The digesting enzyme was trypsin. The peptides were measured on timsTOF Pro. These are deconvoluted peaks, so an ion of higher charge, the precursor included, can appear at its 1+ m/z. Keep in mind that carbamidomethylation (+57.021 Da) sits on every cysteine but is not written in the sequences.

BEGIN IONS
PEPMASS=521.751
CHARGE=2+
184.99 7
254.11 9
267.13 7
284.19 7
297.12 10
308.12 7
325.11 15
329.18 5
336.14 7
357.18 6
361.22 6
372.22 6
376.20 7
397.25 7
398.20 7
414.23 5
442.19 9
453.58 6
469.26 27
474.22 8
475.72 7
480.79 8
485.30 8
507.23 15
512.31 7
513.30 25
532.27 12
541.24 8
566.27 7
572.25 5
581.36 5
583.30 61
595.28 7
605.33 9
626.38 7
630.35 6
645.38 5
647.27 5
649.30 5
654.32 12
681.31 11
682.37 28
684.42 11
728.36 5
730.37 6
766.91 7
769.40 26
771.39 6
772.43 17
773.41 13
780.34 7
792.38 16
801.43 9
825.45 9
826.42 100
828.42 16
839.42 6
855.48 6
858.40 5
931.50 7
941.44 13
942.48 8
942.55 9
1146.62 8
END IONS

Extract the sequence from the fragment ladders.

The precursor at m/z 521.751 with charge 2+ has a neutral mass of 1041.487 Da.

We read the y series from the C-terminus, starting from water plus a proton (19.018):
y ion 469.26: +450.24 = an unresolved gap
y ion 583.30: +114.04 = N
y ion 682.37: +99.07 = V
y ion 769.40: +87.03 = S
y ion 826.42: +57.02 = G
y ion 941.44: +115.02 = D
Step from the final y ion to the whole peptide (MH+): 101.05 = T

The steps fix TDGSVN[gap 450.24], where a mass stands for residues that they leave open.

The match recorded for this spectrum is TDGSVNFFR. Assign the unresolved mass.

450.24 Da is FFR, whose residues add up to 450.238.
Calculated mass 1041.488 Da; observed 1041.487 Da.

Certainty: 0.99
Ion assignments: y6-H2O(2+) 376.20; b5-H2O 442.19; y3 469.26; y4-NH3 566.27; y4 583.30; y5 682.37; y6 769.40; y7 826.42; y8 941.44